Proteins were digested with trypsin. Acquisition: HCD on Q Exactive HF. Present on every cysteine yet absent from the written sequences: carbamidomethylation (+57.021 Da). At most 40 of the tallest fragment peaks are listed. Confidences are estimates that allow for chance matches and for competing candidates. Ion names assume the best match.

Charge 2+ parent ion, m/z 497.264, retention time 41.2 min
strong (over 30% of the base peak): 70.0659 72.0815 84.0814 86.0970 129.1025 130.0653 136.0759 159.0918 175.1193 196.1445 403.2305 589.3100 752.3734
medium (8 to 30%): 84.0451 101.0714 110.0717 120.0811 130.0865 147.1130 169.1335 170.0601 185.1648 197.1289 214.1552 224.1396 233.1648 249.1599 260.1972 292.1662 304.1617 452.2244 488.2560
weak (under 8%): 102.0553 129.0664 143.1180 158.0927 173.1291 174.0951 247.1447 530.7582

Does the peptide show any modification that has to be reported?
No, none to report.

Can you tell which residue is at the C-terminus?
Arginine (R)

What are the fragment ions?
y1 +R at 175.1193; y2 +E at 304.1617; y3 +V at 403.2305; y4 +W at 589.3100; y5 +Y at 752.3734; y1-NH3 at 158.0927; b2-H2O at 224.1396; a1 at 101.0714; a2 at 214.1552; precursor-H2O^2 at 488.2560; Imm-V at 72.0815; Imm-E-H2O at 84.0451; Imm-L/I at 86.0970; Imm-E at 102.0553; Imm-Y at 136.0759; Imm-W at 159.0918

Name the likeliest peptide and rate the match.
#1 QLYWVER: secure